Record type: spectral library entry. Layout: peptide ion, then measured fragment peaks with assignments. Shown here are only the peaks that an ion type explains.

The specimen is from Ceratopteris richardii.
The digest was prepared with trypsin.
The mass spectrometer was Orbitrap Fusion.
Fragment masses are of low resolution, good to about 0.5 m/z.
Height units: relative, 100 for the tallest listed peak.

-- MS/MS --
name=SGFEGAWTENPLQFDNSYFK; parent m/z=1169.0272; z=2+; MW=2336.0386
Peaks
658.4, 18 (y5)
659.4, 10 (y5+i)
707.4, 8 (a7)
717.2, 9 (b7-H2O)
735.3, 28 (b7)
773.3, 29 (y6)
774.2, 11 (y6+i)
818.4, 9 (b8-H2O)
836.3, 13 (b8)
920.5, 58 (y7)
921.5, 32 (y7+i)
947.4, 20 (b9-H2O)
1048.5, 22 (y8)
1049.4, 13 (y8+i)
1062.4, 19 (b10-NH3)
1079.5, 26 (b10)
1080.3, 21 (b10+i)
1258.6, 100 (y10)
1259.6, 66 (y10+i)
1272.6, 12 (b12-NH3)
1289.6, 15 (b12)
1372.7, 76 (y11)
1373.7, 39 (y11+i)
1400.5, 13 (b13-NH3)
1417.6, 20 (b13)
1418.7, 20 (b13+i)
1501.6, 31 (y12)
1564.8, 14 (b14)
1602.8, 66 (y13)
1603.7, 80 (y13+i)
1679.8, 10 (b15)
1788.7, 20 (y14)
Posterior probability: 0.99

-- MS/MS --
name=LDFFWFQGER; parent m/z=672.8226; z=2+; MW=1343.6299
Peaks
361.3, 9 (y3)
376.3, 11 (b3)
489.2, 6 (y4)
636.4, 31 (y5)
663.6, 100 (precursor-H2O^2)
691.3, 5 (b5-H2O)
709.3, 22 (b5)
822.5, 27 (y6)
823.4, 16 (y6+i)
969.6, 16 (y7)
1116.6, 5 (y8)
Posterior probability: 0.99

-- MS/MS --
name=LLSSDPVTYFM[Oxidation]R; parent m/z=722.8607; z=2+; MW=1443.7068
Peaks
469.2, 15 (y3)
498.3, 14 (b5-H2O)
516.4, 47 (b5)
694.3, 19 (b7-H2O)
712.4, 47 (b7)
713.9, 91 (precursor-H2O^2)
733.4, 27 (y5)
929.5, 100 (y7)
930.6, 25 (y7+i)
976.6, 11 (b9)
1044.6, 26 (y8)
1131.6, 28 (y9)
1218.5, 56 (y10)
1219.5, 18 (y10+i)
Posterior probability: 0.99

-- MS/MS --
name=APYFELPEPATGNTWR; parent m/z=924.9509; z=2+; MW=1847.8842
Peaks
461.1, 2 (b4-H2O)
590.3, 4 (b5-H2O)
608.3, 9 (b5)
633.2, 4 (y5)
693.4, 8 (a6)
703.5, 3 (b6-H2O)
721.4, 26 (b6)
722.4, 7 (b6+i)
734.5, 3 (y6)
787.4, 6 (y7-H2O)
889.4, 4 (y15^2)
902.5, 25 (y8)
903.5, 6 (y8+i)
947.4, 6 (b8)
948.4, 3 (b8+i)
1115.6, 6 (b10)
1128.6, 100 (y10)
1129.5, 31 (y10+i)
1241.6, 20 (y11)
1242.6, 7 (y11+i)
1517.8, 4 (y13)
Posterior probability: 0.99